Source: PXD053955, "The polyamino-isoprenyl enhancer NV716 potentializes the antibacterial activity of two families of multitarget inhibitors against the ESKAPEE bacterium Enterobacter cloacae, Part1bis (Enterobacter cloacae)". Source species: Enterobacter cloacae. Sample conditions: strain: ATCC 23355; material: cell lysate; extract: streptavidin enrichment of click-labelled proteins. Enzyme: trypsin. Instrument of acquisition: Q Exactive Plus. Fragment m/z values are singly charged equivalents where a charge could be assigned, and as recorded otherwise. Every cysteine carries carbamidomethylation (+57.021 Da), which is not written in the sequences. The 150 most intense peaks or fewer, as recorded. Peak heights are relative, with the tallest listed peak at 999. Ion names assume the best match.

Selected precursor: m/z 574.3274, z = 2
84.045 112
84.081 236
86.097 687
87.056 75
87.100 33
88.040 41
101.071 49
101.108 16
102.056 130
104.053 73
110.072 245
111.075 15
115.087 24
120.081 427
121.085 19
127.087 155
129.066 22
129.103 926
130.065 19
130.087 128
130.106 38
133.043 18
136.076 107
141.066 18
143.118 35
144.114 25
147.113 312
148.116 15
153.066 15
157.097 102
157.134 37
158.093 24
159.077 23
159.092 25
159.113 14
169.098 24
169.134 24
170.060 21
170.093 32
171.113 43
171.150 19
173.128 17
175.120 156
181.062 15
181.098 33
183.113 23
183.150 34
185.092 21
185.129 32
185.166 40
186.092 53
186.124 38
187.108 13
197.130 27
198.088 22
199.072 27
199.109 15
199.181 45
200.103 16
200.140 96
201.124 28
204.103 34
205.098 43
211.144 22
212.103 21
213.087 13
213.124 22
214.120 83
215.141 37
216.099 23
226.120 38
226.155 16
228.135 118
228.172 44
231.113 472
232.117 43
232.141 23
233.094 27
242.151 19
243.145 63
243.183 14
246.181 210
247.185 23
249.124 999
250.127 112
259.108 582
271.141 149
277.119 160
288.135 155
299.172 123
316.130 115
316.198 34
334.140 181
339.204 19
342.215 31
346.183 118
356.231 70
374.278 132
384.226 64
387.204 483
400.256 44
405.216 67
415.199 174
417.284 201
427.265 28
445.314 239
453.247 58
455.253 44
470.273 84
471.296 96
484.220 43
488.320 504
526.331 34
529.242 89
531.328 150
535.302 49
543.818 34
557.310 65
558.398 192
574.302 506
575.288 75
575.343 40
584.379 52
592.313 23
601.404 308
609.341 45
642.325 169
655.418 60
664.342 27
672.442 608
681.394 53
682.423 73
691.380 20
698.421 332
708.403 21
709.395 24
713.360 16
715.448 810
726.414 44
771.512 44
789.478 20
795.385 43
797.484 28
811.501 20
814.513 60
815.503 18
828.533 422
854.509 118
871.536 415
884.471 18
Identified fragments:
a2 249.124
y1-H2O 129.103
y6 715.448
immonium L/I 86.097
b2-H2O 259.108
y4 488.320
immonium F 120.081
y8 871.536
y6-NH3 698.421
y1 147.113
y5 601.404
immonium K-NH3 84.081
y2 246.181
y3 417.284
b3 334.140
b4-H2O 415.199
b6-H2O 642.325
b2 277.119
internal GVN 271.141
a1 102.056
y1-NH3 130.087
internal NLA 299.172
internal NL 228.135
y8-NH3 854.509
b3-H2O 316.130
a2 13C 250.127
immonium E-H2O 84.045
internal GV 157.097
y4-NH3 471.296
internal NL-CO 200.140
b5-H2O 529.242
internal NLAK[Carbamyl] 470.273
internal VN 214.120
immonium N 87.056
internal LAK[Carbamyl] 356.231
internal GVNL 384.226
internal AK[Carbamyl] 243.145
y7 814.513
y5-NH3 584.379
y3-NH3 400.256
y2-H2O 228.172
internal FG 205.098
y1-H2O 13C 130.106
internal VN-CO 186.124
internal LA-CO 157.134
immonium L/I 13C 87.100
internal LA 185.129
internal AK[Carbamyl]V 342.215
y7-NH3 797.484
y2 13C 247.185
immonium F 13C 121.085
b8-H2O 884.471
immonium K 101.108
b7-H2O 713.360
y1 13C 148.116
Best match: EFGVNLAK[Carbamyl]VK
P(correct): 0.90
Modified residues: carbamylation on K8
Chemical formula: C52H86N14O15
Monoisotopic mass: 1146.6397 Da
Precursor error: +0.5 ppm
Explained intensity: 60%
Backbone bonds with an ion: 8 of 9
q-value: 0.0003
Observed mass: 1146.640 Da